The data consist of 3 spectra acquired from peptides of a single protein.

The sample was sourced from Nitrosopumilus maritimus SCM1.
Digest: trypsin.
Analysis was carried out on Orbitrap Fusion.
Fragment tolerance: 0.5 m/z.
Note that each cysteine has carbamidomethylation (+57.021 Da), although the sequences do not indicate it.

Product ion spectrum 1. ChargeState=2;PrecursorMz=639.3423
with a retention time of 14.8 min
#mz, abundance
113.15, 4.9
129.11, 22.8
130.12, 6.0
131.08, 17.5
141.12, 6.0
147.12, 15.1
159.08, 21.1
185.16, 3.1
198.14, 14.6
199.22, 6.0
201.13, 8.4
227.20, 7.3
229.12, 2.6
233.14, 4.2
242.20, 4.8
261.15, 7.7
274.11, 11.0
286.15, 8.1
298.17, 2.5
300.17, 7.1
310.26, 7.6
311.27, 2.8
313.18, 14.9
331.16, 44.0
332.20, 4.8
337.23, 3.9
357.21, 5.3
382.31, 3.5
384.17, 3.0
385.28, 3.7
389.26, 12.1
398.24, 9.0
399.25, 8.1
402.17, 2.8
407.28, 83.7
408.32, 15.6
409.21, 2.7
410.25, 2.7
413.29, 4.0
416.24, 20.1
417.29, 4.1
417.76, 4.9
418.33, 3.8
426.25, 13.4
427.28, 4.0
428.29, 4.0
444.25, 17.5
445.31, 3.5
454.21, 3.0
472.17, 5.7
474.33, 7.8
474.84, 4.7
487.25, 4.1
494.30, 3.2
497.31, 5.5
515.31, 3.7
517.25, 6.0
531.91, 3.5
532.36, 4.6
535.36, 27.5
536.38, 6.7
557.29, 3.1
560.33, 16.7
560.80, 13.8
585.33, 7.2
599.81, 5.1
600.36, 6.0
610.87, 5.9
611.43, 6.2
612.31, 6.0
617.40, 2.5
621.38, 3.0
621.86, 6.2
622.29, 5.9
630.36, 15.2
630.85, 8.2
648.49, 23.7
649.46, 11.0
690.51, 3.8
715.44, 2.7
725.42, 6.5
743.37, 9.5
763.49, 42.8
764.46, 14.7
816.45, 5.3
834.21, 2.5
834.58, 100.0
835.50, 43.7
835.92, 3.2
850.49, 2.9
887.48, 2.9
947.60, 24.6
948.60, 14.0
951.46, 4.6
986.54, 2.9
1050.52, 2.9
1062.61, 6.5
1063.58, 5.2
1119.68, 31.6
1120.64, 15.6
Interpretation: GTGDIADIKPYK
Posterior probability: 0.99
Annotation:
147.12 y1
310.26 y2
407.28 y3
535.36 y4
648.49 y5
763.49 y6
382.31 y6++
834.58 y7
947.60 y8
474.33 y8++
1062.61 y9
1119.68 y10
560.33 y10++
159.08 b2
331.16 b4
444.25 b5
515.31 b6
743.37 b8
129.11 y1-H2O
389.26 y3-H2O
816.45 y7-H2O
141.12 b2-H2O
198.14 b3-H2O
313.18 b4-H2O
426.25 b5-H2O
497.31 b6-H2O
725.42 b8-H2O
951.46 b10-NH3
131.08 a2
416.24 a5
487.25 a6
715.44 a8
408.32 y3 13C
427.28 b5-H2O 13C
445.31 b5 13C
536.38 y4 13C
649.46 y5 13C
764.46 y6 13C
835.50 y7 13C
948.60 y8 13C
1063.58 y9 13C
1120.64 y10 13C

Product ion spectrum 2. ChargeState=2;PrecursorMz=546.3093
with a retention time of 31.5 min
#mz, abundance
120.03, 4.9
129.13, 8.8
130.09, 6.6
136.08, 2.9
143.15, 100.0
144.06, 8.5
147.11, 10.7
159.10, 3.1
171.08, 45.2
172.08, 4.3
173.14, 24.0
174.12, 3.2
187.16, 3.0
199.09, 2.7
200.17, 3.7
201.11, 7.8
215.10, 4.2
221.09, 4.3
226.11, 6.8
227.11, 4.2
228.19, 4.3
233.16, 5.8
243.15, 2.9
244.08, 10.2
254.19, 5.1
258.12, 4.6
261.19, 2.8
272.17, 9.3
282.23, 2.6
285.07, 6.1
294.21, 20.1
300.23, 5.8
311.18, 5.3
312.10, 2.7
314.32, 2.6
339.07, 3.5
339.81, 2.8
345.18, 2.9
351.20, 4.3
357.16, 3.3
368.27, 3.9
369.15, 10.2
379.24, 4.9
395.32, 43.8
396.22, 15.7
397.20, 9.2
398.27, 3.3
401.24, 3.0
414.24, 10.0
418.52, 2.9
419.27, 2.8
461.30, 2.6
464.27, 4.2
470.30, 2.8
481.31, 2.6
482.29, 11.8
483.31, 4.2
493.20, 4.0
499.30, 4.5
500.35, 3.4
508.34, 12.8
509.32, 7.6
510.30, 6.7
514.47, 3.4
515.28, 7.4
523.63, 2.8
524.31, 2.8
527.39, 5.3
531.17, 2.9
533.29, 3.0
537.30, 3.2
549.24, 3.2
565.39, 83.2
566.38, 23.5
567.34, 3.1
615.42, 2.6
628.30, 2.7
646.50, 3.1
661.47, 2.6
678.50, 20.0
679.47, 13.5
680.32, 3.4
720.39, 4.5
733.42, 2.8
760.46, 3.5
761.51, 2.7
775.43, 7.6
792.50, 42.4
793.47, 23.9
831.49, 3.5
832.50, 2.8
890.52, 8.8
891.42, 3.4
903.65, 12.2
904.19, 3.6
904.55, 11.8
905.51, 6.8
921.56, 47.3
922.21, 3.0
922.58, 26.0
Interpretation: GLENIGITFK
Posterior probability: 0.99
Annotation:
147.11 y1
294.21 y2
395.32 y3
508.34 y4
565.39 y5
678.50 y6
792.50 y7
921.56 y8
171.08 b2
300.23 b3
414.24 b4
527.39 b5
129.13 y1-H2O
661.47 y6-NH3
775.43 y7-NH3
282.23 b3-H2O
143.15 a2
272.17 a3
120.03 F immonium
566.38 y5 13C
793.47 y7 13C

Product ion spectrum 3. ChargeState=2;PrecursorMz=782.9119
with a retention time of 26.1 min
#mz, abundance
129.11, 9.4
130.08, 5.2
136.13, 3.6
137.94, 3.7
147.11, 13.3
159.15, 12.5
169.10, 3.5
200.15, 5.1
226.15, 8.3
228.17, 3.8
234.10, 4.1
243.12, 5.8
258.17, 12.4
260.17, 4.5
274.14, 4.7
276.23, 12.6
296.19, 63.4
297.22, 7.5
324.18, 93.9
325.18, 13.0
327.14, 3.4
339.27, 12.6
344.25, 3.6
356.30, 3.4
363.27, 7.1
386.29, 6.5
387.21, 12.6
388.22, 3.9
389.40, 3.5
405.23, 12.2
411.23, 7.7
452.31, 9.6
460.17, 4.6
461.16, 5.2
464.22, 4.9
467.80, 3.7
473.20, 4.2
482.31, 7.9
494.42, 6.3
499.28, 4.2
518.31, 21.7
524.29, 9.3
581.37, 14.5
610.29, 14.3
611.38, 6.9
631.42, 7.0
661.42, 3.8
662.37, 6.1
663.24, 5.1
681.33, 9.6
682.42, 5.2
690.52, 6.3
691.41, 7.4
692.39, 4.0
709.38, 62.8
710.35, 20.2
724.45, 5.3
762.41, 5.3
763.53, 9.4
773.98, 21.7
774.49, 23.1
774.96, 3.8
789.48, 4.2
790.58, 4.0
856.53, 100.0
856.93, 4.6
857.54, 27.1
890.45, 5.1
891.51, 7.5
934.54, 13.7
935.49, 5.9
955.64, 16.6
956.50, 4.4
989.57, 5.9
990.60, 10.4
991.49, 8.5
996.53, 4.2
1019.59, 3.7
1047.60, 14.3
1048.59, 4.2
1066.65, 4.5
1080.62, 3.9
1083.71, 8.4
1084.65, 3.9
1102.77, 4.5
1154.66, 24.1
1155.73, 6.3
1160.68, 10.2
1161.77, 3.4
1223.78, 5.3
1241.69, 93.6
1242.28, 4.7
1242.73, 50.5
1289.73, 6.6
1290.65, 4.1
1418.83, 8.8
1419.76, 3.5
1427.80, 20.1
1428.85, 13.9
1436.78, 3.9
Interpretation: HWSAQVPQIIEEK
Posterior probability: 0.99
Annotation:
147.11 y1
276.23 y2
405.23 y3
518.31 y4
631.42 y5
856.53 y7
955.64 y8
1083.71 y9
1154.66 y10
1241.69 y11
1427.80 y12
324.18 b2
411.23 b3
482.31 b4
610.29 b5
709.38 b6
934.54 b8
1047.60 b9
524.29 b9++
1160.68 b10
1289.73 b11
1418.83 b12
129.11 y1-H2O
258.17 y2-H2O
387.21 y3-H2O
1066.65 y9-NH3
1223.78 y11-H2O
464.22 b4-H2O
691.41 b6-H2O
789.48 b7-NH3
296.19 a2
1019.59 a9
773.98 parent-H2O++
159.15 W immonium
611.38 b5 13C
710.35 b6 13C
935.49 b8 13C
956.50 y8 13C
1048.59 b9 13C
1084.65 y9 13C
1155.73 y10 13C
1161.77 b10 13C
1290.65 b11 13C
1419.76 b12 13C
1428.85 y12 13C

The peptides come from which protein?
Cobyrinic acid ac-diamide synthase (Nmar_1214, A9A5V5).

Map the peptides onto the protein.
GTGDIADIKPYK (75-86), GLENIGITFK (180-189), HWSAQVPQIIEEK (241-253).

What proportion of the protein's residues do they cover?
The peptides cover 35 of the 330 residues, i.e. 11%.